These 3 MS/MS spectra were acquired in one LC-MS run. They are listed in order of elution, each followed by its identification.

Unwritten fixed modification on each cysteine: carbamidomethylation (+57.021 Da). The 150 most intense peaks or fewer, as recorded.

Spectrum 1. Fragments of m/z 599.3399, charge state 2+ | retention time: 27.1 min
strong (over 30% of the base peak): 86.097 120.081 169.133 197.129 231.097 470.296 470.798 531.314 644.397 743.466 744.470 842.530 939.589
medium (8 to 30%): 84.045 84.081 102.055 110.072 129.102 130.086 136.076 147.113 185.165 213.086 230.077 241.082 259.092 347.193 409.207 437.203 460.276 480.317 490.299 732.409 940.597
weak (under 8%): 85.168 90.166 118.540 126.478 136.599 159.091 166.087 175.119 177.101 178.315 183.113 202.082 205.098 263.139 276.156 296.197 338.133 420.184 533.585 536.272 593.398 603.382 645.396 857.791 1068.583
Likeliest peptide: EEPVVLALAEK 0.99
Fragment annotation: 147.113: y1, 276.156: y2, 347.193: y3, 460.276: y4, 531.314: y5, 644.397: y6, 743.466: y7, 842.530: y8, 939.589: y9, 470.296: y9²⁺, 259.092: b2, 129.102: y1-H2O, 130.086: y1-NH3, 241.082: b2-H2O, 338.133: b3-H2O, 437.203: b4-H2O, 536.272: b5-H2O, 102.055: a1, 231.097: a2, 169.133: int. PV-CO, 197.129: int. PV, 296.197: int. PVV, 480.317: int. PVVLA, 593.398: int. PVVLAL, 84.045: imm. E-H2O, 84.081: imm. K-NH3, 86.097: imm. L/I, 470.798: y9²⁺+i, 645.396: y6+i, 744.470: y7+i, 940.597: y9+i

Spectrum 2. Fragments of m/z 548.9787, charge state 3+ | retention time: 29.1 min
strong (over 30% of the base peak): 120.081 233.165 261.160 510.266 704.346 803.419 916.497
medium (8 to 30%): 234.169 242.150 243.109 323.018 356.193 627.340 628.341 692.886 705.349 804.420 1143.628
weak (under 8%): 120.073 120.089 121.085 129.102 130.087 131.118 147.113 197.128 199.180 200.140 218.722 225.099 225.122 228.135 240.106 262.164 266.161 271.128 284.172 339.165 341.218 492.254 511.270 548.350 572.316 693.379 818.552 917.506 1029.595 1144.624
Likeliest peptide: FLLQNLLVGHPEHK 0.99
Fragment annotation: 147.113: y1, 284.172: y2, 510.266: y4, 704.346: y6, 803.419: y7, 916.497: y8, 1029.595: y9, 1143.628: y10, 572.316: y10²⁺, 692.886: y12²⁺, 261.160: b2, 129.102: y1-H2O, 130.087: y1-NH3, 266.161: y2-H2O, 492.254: y4-H2O, 627.340: y11-H2O²⁺, 233.165: a2, 200.140: int. NL-CO, 228.135: int. NL, 242.150: int. LQ, 243.109: int. QN, 341.218: int. NLL, 356.193: int. LQN, 120.081: imm. F, 121.085: imm. F+i, 234.169: a2+i, 262.164: b2+i, 511.270: y4+i, 705.349: y6+i, 804.420: y7+i, 917.506: y8+i, 1144.624: y10+i

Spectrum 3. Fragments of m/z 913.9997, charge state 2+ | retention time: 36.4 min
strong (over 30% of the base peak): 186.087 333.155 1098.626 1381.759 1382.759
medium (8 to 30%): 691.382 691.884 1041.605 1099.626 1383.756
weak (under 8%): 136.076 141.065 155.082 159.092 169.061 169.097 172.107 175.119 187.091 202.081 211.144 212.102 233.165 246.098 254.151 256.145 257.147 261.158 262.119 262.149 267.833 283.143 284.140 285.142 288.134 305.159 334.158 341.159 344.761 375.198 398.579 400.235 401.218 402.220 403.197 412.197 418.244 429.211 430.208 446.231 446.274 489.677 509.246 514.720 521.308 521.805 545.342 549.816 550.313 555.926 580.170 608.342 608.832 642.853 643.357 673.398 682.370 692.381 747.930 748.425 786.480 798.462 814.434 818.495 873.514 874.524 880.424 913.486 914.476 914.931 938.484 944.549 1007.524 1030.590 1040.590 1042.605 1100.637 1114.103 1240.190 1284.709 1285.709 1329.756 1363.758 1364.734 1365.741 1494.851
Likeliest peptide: ANFIPWGPASIQVALSR 0.99
Fragment annotation: 175.119: y1, 262.149: y2, 446.274: y4, 545.342: y5, 673.398: y6, 786.480: y7, 873.514: y8, 944.549: y9, 1041.605: y10, 521.308: y10²⁺, 1098.626: y11, 549.816: y11²⁺, 1284.709: y12, 642.853: y12²⁺, 1381.759: y13, 691.382: y13²⁺, 1494.851: y14, 747.930: y14²⁺, 186.087: b2, 333.155: b3, 1363.758: y13-H2O, 1364.734: y13-NH3, 682.370: y13-H2O²⁺, 169.061: b2-NH3, 429.211: b4-NH3, 305.159: a3, 155.082: int. GP, 169.097: int. PA, 211.144: int. IP, 233.165: int. FI-CO, 256.145: int. PW-CO, 261.158: int. FI, 262.119: int. NF, 284.140: int. PW, 341.159: int. PWG, 412.197: int. WGPA, 159.092: imm. W, 187.091: b2+i, 257.147: int. PW-CO+i, 285.142: int. PW+i, 334.158: b3+i, 521.805: y10²⁺+i, 550.313: y11²⁺+i, 643.357: y12²⁺+i, 691.884: y13²⁺+i, 692.381: y13²⁺+2i, 748.425: y14²⁺+i, 874.524: y8+i, 1042.605: y10+i, 1099.626: y11+i, 1100.637: y11+2i, 1285.709: y12+i, 1365.741: y13-NH3+i, 1382.759: y13+i, 1383.756: y13+2i

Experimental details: Sample origin: Homo sapiens. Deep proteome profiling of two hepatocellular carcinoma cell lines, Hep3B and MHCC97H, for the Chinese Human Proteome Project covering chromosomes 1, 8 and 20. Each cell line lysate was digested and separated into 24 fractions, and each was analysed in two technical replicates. Conditions of this sample: run type: fraction series; strain: Hep3B; material: cells; health: hepatocellular carcinoma; method: Q Exactive, data-dependent LC-MS/MS; fraction: fraction 21. How were the ions fragmented? By HCD.